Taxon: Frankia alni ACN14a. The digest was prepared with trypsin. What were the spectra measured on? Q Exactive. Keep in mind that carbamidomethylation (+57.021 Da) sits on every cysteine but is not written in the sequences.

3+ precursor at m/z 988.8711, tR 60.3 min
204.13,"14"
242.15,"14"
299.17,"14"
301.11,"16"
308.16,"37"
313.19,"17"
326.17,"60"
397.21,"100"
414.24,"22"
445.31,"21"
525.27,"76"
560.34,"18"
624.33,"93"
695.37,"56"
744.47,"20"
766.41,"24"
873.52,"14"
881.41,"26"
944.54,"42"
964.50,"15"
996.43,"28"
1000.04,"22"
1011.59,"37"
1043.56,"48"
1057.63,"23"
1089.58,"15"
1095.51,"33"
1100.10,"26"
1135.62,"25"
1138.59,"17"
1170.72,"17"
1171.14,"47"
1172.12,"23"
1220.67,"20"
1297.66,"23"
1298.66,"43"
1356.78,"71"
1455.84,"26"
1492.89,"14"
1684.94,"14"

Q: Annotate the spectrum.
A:
mz,ion
204.13,y2
242.15,VAA internal
299.17,AQV internal
308.16,b3-H2O
313.19,IAQ internal
326.17,b3
397.21,b4
414.24,TIAQ internal
445.31,y4
525.27,b5
560.34,y5
624.33,b6
695.37,b7
744.47,y7
766.41,b8
873.52,y8
944.54,y9
1000.04,y19²⁺
1043.56,y20²⁺
1057.63,y10
1100.10,y21²⁺
1135.62,y22²⁺
1170.72,y11
1171.14,y23²⁺
1220.67,y24²⁺
1356.78,y13
1455.84,y14
1684.94,y16

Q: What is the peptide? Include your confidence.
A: (pyro)-QTIAQVAAISAQDTQVGELIAEAIDKIGK
Estimated confidence: very high, 99%
Close rivals: n/a

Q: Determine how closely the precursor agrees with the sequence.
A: The calculated m/z comes out at 988.8678, for an error of +3.4 ppm.

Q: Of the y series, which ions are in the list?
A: y2, y4, y5, y7, y8, y9, y10, y11, y13, y14, y16, y19, y20, y21, y22, y23 and y24.

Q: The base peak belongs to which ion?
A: The peak at m/z 397.21 is assigned to b4, which represents the first 4 residues (QTIA), charge 1+.

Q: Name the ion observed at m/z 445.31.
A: Ion y4 is the peak at m/z 445.31: the last 4 residues (KIGK), charge 1+.